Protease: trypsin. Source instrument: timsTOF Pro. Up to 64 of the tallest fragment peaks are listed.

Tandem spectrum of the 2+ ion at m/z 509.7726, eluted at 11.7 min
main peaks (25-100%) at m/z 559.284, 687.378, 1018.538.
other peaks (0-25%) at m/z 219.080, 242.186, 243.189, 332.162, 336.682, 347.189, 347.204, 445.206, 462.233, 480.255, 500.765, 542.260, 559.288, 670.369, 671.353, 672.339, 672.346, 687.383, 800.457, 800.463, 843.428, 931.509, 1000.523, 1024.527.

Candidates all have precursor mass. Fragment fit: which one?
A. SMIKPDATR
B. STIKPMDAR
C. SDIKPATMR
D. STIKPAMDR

A
Ion types: b and y; matched: 9 for A, 1 for B, 1 for C and 1 for D.

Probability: 99%
Identified fragments:
- 219.08: b2+
- 242.19: internal IK
- 332.16: b3+
- 347.20: y3+
- 445.21: y4-NH3+
- 462.23: y4+
- 500.77: precursor-H2O++
- 542.26: y5-NH3+
- 559.28: y5+
- 672.34: b6+
- 687.38: y6+
- 800.46: y7+
- 931.51: y8+
- 1018.54: precursor+